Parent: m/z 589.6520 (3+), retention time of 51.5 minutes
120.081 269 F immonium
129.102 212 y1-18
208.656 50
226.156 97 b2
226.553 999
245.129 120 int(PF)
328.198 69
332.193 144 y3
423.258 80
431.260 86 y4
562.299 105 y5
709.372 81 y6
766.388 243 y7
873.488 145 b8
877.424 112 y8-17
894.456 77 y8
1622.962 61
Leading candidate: KPKPFFGAQGFMVNAK
Certainty: strong
Lower-ranked matches: n/a
Modified residues: none
Chemical formula: C84H127N21O19S
Calculated mass: 1765.9338 Da
Error: +0.2 ppm
Explained intensity: 57%
Cleavages seen: 7 of 15
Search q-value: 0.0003
Neutral mass: 1765.934 Da

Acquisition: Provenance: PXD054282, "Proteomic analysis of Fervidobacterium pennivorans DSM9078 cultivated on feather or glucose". Derived from Fervidobacterium pennivorans DSM 9078. The peptides result from digestion with trypsin. Measured on Orbitrap Exploris 480.